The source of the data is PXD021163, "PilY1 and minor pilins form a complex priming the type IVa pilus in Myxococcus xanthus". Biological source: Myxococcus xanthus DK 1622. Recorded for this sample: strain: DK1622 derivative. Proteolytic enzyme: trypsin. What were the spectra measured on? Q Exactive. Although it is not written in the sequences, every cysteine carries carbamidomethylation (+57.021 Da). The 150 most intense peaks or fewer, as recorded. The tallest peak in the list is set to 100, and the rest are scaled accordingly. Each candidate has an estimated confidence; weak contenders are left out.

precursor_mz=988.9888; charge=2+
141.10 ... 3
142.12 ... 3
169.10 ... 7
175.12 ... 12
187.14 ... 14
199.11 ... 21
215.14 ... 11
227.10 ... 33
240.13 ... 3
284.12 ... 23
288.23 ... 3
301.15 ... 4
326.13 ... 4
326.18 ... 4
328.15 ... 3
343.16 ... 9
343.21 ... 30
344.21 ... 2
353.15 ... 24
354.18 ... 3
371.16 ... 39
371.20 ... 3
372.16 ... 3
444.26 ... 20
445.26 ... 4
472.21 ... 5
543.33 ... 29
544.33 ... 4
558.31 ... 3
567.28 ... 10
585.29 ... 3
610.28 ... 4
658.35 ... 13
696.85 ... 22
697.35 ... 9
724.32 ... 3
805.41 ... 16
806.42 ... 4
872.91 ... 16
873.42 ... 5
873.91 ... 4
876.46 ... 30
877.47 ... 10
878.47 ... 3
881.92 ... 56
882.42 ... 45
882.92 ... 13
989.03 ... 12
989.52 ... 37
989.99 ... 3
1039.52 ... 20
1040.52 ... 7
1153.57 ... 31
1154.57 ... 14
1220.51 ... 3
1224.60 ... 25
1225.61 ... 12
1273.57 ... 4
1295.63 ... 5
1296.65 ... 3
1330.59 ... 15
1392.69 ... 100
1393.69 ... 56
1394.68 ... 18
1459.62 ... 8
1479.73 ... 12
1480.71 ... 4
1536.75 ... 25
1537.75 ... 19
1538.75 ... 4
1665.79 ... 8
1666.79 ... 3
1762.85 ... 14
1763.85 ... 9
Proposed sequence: ITPEGSPAANYAFDVTPAR - 99%
Modifications: none | Calculated mass: 1975.9640 Da | Share of listed intensity explained: 83% | Bonds covered: 16 of 18 | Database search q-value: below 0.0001 | Protein: Methylthioribose-1-phosphate isomerase (mtnA, Q1CYL4) | Observed mass: 1975.963 Da
Marked peaks:
int. PA-28: 141.10
int. PA: 169.10
y1: 175.12
a2: 187.14
int. TP: 199.11
b2: 215.14
int. PE: 227.10
int. PAA: 240.13
int. PEG: 284.12
y3-17: 326.18
int. TPE: 328.15
y3: 343.21
y3 13C: 344.21
int. PEGS: 371.16
int. PEGS 13C: 372.16
y4: 444.26
y4 13C: 445.26
y5: 543.33
y5 13C: 544.33
b6-18: 567.28
b6: 585.29
y6: 658.35
y13^2: 696.85
y13^2 13C: 697.35
y7: 805.41
y7 13C: 806.42
y17-18^2: 872.91
y17-18^2 13C: 873.42
y8: 876.46
y8 13C: 877.47
y8 13C2: 878.47
y17^2: 881.92
y17^2 13C: 882.42
y17^2 13C2: 882.92
y9: 1039.52
y9 13C: 1040.52
y10: 1153.57
y10 13C: 1154.57
y11: 1224.60
y11 13C: 1225.61
y12: 1295.63
y13: 1392.69
y13 13C: 1393.69
y14: 1479.73
y15: 1536.75
y15 13C: 1537.75
y15 13C2: 1538.75
y16: 1665.79
y16 13C: 1666.79
y17: 1762.85
y17 13C: 1763.85